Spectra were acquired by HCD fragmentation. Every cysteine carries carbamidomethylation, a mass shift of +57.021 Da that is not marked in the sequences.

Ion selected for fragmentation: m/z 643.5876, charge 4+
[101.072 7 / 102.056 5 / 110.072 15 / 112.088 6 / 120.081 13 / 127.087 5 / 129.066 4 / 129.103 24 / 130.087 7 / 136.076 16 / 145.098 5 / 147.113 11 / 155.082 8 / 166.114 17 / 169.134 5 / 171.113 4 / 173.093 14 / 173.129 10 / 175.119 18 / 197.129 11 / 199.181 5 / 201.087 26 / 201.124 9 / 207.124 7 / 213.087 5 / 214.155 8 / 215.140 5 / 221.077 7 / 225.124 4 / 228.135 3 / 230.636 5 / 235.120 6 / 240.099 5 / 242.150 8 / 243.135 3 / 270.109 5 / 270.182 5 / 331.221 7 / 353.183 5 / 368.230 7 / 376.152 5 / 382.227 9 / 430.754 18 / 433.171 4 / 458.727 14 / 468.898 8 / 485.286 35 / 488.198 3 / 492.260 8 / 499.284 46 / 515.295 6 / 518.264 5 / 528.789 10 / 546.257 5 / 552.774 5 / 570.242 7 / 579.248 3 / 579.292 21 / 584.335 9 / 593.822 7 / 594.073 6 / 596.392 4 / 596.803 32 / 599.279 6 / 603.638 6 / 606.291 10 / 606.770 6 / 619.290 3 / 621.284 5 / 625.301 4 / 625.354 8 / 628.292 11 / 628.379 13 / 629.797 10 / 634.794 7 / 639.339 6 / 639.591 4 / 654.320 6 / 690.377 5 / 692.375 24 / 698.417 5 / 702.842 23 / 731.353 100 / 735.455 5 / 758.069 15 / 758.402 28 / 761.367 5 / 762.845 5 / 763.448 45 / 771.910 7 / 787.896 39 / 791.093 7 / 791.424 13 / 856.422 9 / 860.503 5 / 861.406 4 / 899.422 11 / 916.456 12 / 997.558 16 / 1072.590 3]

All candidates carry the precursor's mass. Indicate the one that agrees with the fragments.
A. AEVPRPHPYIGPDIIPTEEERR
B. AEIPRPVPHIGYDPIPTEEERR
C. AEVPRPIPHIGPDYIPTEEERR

Candidate C.

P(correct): 99%
Fragment annotation:
| m/z | ion |
|---|---|
| 102.056 | imm(E) |
| 110.072 | imm(H) |
| 112.088 | imm(R-NH3) |
| 127.087 | int GP-CO |
| 136.076 | imm(Y) |
| 155.082 | int GP |
| 166.114 | y2++ |
| 169.134 | int VP-CO |
| 171.113 | int IG |
| 173.093 | a2+ |
| 175.119 | y1+ |
| 197.129 | int VP |
| 201.087 | b2+ |
| 207.124 | int PH-CO |
| 213.087 | int PD |
| 230.636 | y3++ |
| 235.120 | int PH |
| 270.109 | int GPD |
| 331.221 | y2+ |
| 376.152 | int PDY |
| 382.227 | b7++ |
| 430.754 | b8++ |
| 433.171 | int GPDY |
| 458.727 | y7++ |
| 468.898 | y11+++ |
| 499.284 | b9++ |
| 584.335 | b11++ |
| 596.803 | y9++ |
| 603.638 | y15+++ |
| 639.339 | prec-NH3++++ |
| 639.591 | prec-NH3++++ iso1 |
| 654.320 | y10++ |
| 690.377 | b13++ |
| 702.842 | y11++ |
| 731.353 | y12++ |
| 735.455 | a7+ |
| 758.069 | y19+++ |
| 758.402 | y19+++ iso1 |
| 763.448 | b7+ |
| 771.910 | b14++ |
| 787.896 | y13++ |
| 791.093 | y20+++ |
| 791.424 | y20+++ iso1 |
| 856.422 | y14++ |
| 860.503 | b8+ |
| 899.422 | y7-NH3+ |
| 916.456 | y7+ |
| 997.558 | b9+ |